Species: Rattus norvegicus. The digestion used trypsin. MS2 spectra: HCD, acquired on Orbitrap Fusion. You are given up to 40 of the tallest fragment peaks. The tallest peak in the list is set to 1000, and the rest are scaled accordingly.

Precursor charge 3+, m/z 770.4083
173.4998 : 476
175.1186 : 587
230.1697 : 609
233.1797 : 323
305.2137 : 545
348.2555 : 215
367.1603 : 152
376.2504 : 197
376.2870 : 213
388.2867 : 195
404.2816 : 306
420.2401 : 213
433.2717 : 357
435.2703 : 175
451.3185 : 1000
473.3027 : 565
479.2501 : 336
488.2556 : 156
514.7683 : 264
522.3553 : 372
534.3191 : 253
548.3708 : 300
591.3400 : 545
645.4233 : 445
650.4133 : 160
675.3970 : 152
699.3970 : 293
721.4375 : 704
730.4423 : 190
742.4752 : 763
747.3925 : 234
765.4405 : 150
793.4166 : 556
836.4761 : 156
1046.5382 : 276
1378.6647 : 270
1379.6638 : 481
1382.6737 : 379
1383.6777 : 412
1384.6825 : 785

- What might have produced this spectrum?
  [TMTpro]-QTGPGETALEGGAADQAK[TMTpro], 99%

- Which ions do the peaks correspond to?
  305.2137 is whole tag, 433.2717 is b1, 451.3185 is y1, 522.3553 is y2, 534.3191 is b2, 591.3400 is b3, 650.4133 is y3, 765.4405 is y4, 836.4761 is y5, 1046.5382 is b8

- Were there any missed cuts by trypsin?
  Missed sites: 0.

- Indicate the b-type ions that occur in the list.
  b1, b2, b3 and b8.

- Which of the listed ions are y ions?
  y1, y2, y3, y4 and y5.